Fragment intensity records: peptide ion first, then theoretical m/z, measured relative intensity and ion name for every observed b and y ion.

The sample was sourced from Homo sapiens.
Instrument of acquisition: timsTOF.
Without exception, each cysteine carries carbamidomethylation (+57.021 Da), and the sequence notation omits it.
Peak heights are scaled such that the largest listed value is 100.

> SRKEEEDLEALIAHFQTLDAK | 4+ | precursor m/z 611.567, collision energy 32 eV
218.150,27.7% "y2"
244.140,34.9% "b2"
372.235,100.0% "b3"
380.185,23.5% "b6^2"
480.251,22.3% "y8^2"
494.241,63.9% "b8^2"
515.769,74.7% "y9^2"
547.309,50.0% "y5"
558.762,41.6% "b9^2"
572.311,41.0% "y10^2"
594.281,39.2% "b10^2"
628.854,93.4% "y11^2"
630.321,22.9% "b5"
664.372,47.0% "y12^2"
675.367,22.9% "y6"
707.365,56.6% "b12^2"
728.893,27.1% "y13^2"
759.363,41.0% "b6"
822.436,15.1% "y7"
842.949,41.6% "y15^2"
874.390,51.8% "b7"
948.976,41.6% "b16^2"
959.495,24.7% "y8"
1030.532,34.3% "y9"
1116.517,41.6% "b9"
1143.616,60.3% "y10"

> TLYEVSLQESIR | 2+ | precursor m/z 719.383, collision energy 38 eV
745.420,66.4% "y6"
806.429,54.8% "b7"
832.452,57.7% "y7"
931.521,36.5% "y8"
1060.563,66.4% "y9"
1063.531,100.0% "b9"
1150.563,51.0% "b10"

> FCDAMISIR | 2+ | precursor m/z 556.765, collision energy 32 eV
288.203,84.4% "y2"
308.106,44.4% "b2"
375.235,77.1% "y3"
423.133,52.6% "b3"
488.319,90.4% "y4"
619.360,25.9% "y5"
690.397,45.2% "y6"
805.424,100.0% "y7"
965.454,36.3% "y8"

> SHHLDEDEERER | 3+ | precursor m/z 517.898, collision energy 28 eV
362.157,43.5% "b3"
481.712,58.6% "y7^2"
539.226,41.9% "y8^2"
589.305,15.7% "y4"
590.268,34.5% "b5"
595.768,46.6% "y9^2"
664.297,100.0% "y10^2"
834.338,33.5% "b7"
1077.444,50.8% "y8"

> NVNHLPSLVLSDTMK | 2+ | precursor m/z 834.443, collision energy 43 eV
465.220,45.1% "b4"
578.305,100.0% "b5"
581.260,43.7% "y5"
675.357,7.0% "b6"
694.344,35.9% "y6"
762.389,41.6% "b7"
793.412,18.3% "y7"
875.473,6.3% "b8"
974.542,31.7% "b9"
1087.626,41.6% "b10"
1090.581,51.4% "y10"
1203.665,15.5% "y11"
1289.685,29.6% "b12"

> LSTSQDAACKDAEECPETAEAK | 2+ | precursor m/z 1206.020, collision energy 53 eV
347.193,87.4% "y3"
389.203,100.0% "b4"
519.277,36.8% "y5"
632.289,46.0% "b6"
905.403,71.2% "y8"
934.393,85.1% "b9"
1062.488,74.7% "b10"
1163.489,39.1% "y10"
1177.515,33.3% "b11"
1377.595,34.5% "b13"